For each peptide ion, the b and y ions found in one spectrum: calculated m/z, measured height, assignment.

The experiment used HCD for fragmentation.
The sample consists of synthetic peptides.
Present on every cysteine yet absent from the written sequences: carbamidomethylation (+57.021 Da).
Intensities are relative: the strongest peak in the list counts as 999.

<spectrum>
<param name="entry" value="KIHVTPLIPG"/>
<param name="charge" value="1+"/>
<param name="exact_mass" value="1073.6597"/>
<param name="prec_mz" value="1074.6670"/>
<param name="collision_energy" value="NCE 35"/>
<mzs>173.092 242.186 286.176 379.245 478.314 496.313 579.361 597.361 676.414 789.498 833.488 902.582</mzs>
<intensities>94 76 55 448 670 65 999 53 58 424 47 969</intensities>
<assignment>"y2" "b2" "y3" "b3" "b4" "y5" "b5" "y6" "b6" "b7" "y8" "b8"</assignment>
</spectrum>

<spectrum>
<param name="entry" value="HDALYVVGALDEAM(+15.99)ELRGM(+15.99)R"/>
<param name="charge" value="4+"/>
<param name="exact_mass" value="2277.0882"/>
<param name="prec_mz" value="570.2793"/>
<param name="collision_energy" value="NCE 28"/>
<mzs>175.119 253.093 324.130 350.177 399.711 428.222 437.214 451.548 463.740 498.242 527.257 562.763 600.278 620.276 652.329 676.818 677.836 699.346 712.337 740.848 777.404 790.382 798.414 855.436 872.417 926.473</mzs>
<intensities>45 37 34 96 76 151 255 61 14 66 32 177 605 580 18 421 127 838 201 999 13 264 117 118 305 106</intensities>
<assignment>"y1" "b2" "b3" "b6^2+" "b7^2+" "b8^2+" "b4" "y11^3+" "b9^2+" "y8^2+" "y14^3+" "y9^2+" "b5" "y10^2+" "y17^3+" "y11^2+" "b13^2+" "b6" "y12^2+" "y13^2+" "y6" "y14^2+" "b7" "b8" "b16^2+" "b9"</assignment>
</spectrum>

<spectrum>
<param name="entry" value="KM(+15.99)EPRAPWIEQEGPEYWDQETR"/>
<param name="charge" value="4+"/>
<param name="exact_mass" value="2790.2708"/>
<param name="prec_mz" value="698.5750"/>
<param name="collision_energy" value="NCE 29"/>
<mzs>175.119 276.167 405.209 417.691 499.222 506.755 533.268 563.297 612.270 627.819 648.295 691.848 729.371 756.369 784.880 834.374 897.928 979.459 997.437</mzs>
<intensities>450 208 92 99 125 163 475 417 229 380 963 636 118 346 999 914 795 342 530</intensities>
<assignment>"y1" "y2" "y3" "y6^2+" "y7^2+" "b8^2+" "y4" "b9^2+" "y9^2+" "b10^2+" "y5" "b11^2+" "b6" "b12^2+" "b13^2+" "y6" "b15^2+" "b16^2+" "y7"</assignment>
</spectrum>

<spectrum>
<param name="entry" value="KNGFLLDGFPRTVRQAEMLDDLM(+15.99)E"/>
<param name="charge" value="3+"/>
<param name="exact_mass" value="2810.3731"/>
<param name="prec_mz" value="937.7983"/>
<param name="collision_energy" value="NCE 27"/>
<mzs>148.060 243.145 295.096 408.180 447.235 523.207 788.430 1012.482 1069.996 1126.538 1145.094 1183.080 1202.608 1256.614 1259.150 1285.125 1342.146</mzs>
<intensities>412 269 759 371 109 163 561 999 385 364 438 442 842 141 262 407 763</intensities>
<assignment>"y1" "b2" "y2" "y3" "b4" "y4" "b7" "y17^2+" "y18^2+" "y19^2+" "b20^2+" "y20^2+" "b21^2+" "y21^2+" "b22^2+" "y22^2+" "y23^2+"</assignment>
</spectrum>

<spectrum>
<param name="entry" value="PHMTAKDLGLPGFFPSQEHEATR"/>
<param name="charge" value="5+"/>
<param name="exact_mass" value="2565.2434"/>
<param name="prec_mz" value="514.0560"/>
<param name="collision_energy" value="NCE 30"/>
<mzs>175.119 235.119 307.156 347.204 352.169 366.159 401.191 435.707 447.729 467.207 476.239 476.246 479.223 501.572 527.749 532.781 537.278 538.244 566.289 601.283 609.819 613.305 666.339 683.353 703.328 742.348 870.406 951.472 957.438 1054.491 1064.556</mzs>
<intensities>37 148 14 50 196 23 27 35 19 15 117 117 230 107 999 145 16 34 16 165 172 107 22 105 44 64 47 19 75 54 30</intensities>
<assignment>"y1" "b2" "y5^2+" "y3" "y9^3+" "b3" "y10^3+" "y7^2+" "b8^2+" "b4" "b9^2+" "y4" "y8^2+" "y13^3+" "y9^2+" "b10^2+" "b15^3+" "b5" "b16^3+" "y10^2+" "b12^2+" "y5" "b6" "b13^2+" "y12^2+" "y6" "y7" "b9" "y8" "y9" "b10"</assignment>
</spectrum>